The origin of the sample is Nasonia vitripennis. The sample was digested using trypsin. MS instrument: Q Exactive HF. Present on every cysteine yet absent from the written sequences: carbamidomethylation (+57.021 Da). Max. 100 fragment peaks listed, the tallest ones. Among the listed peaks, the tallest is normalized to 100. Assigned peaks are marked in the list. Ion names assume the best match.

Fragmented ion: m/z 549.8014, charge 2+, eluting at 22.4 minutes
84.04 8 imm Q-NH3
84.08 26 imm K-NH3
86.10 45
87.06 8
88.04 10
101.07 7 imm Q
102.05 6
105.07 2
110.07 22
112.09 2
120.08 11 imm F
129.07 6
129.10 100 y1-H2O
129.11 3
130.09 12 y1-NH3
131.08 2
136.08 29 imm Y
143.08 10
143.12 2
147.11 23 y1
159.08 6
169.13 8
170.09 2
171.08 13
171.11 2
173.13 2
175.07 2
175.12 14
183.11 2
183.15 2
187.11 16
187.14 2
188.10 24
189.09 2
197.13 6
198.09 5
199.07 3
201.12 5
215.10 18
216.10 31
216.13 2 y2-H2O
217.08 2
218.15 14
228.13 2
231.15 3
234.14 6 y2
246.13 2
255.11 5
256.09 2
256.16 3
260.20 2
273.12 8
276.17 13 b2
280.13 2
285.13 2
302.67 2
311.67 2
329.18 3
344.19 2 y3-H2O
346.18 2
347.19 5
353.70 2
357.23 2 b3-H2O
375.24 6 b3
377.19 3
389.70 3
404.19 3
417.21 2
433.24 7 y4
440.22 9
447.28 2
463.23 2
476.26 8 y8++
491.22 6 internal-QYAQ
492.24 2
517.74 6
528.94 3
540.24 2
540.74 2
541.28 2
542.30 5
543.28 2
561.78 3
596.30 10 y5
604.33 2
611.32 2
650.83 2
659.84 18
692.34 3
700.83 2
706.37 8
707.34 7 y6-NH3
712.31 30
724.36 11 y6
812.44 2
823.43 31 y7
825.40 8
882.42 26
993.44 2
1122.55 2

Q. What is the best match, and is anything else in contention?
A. FKVQYAQSK (99%)

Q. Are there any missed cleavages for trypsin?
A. 1 in total, after K2.